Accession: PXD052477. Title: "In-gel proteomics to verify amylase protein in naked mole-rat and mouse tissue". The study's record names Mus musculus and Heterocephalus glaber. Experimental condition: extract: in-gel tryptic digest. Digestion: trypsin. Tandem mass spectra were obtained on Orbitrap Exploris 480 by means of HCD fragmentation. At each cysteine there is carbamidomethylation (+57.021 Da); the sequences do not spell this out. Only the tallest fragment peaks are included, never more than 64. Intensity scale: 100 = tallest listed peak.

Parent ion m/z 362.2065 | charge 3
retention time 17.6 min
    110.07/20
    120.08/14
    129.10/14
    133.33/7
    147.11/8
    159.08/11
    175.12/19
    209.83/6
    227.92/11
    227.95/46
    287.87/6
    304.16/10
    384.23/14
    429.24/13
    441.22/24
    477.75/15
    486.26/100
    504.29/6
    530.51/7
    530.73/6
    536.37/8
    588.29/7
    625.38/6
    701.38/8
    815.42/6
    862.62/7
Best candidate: INRIFHER - 0.99
Modifications: none
Formula: C48H77N17O12
Theoretical neutral mass: 1083.5938 Da
Bonds covered: 7 of 7
Stretches of unproven order: none
Marked peaks: y1 = 175.12; y2 = 304.16; y3 = 441.22; y4 = 588.29; y5 = 701.38; y6^2 = 429.24; y7^2 = 486.26; b3 = 384.23; y7-NH3^2 = 477.75; H immonium = 110.07; F immonium = 120.08